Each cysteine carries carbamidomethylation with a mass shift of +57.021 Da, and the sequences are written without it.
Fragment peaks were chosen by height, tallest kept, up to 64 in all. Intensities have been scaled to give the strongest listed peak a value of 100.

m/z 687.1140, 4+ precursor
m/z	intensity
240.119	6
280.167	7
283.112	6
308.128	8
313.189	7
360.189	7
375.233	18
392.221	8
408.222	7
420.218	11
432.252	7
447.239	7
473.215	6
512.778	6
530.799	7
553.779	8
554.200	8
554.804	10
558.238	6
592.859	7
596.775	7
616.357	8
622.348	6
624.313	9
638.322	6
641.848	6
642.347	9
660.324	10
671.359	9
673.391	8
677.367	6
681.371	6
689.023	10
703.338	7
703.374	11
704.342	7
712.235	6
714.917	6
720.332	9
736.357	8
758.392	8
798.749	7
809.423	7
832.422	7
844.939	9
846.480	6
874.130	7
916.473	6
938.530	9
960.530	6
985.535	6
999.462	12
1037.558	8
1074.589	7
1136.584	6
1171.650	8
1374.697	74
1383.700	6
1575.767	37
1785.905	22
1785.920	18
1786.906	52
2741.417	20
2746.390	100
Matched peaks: 677.367 y7+, 553.779 y11++, 703.338 y14++ +SPD, 1575.767 y16+ +AV, 844.939 y17++ +L, 1785.905 y18+ +P, 616.357 b6+, 703.374 b7+ +S, 832.422 b8+ +E, 960.530 b9+ +K
Best hit: AGKPVYSEKPLAVSPDDADKM[Oxidation]VAAAAK
Confidence in the match: fairly confident
Alternative assignments: n/a
Theoretical neutral mass: 2744.4055 Da
Precursor mass error: +7.8 ppm
Share of listed intensity explained: 16%
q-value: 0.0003
Protein's organism: Caulobacter vibrioides
Neutral mass: 2744.427 Da

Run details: The specimen is from Caulobacter vibrioides NA1000. Proteolysis was carried out with trypsin. Acquisition instrument: timsTOF Pro.